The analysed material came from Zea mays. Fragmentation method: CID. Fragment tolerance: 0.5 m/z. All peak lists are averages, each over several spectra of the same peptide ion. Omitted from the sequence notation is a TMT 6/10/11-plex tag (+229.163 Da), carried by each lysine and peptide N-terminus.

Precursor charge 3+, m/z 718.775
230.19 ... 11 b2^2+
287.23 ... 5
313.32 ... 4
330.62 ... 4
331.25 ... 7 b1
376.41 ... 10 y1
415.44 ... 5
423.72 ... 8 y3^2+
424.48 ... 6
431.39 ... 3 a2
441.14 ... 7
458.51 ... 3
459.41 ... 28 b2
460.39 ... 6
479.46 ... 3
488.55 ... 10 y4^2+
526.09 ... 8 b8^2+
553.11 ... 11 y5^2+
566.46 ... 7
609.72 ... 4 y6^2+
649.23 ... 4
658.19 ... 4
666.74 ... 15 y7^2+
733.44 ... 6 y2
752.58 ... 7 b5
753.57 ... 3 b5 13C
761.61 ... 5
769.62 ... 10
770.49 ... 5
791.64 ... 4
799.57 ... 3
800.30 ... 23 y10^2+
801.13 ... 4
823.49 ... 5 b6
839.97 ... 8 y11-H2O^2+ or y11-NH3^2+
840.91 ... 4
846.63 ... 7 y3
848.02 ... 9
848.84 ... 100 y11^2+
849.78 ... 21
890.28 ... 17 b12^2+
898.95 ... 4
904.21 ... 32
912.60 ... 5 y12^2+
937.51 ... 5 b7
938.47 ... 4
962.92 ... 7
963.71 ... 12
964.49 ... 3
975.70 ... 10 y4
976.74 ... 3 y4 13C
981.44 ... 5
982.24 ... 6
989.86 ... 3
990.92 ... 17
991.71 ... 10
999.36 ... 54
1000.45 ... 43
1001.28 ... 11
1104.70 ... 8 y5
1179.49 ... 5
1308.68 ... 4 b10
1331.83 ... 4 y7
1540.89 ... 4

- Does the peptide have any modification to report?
  No, nothing to report.

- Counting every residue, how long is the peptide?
  13 amino acid residues.

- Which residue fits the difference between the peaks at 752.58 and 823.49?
  They sit 70.91 apart, and that matches alanine (A) (residue mass 71.04).

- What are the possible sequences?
  TQPPVANLEELKK
Confidence in the match: confident
Other contenders: none found

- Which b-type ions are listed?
  b1, b2, b5, b6, b7, b8, b10 and b12.

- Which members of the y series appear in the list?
  y1, y2, y3, y4, y5, y6, y7, y10, y11 and y12.

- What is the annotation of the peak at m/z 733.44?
  The peak at m/z 733.44 comes from y2, that is, the last 2 residues (KK), charge 1+.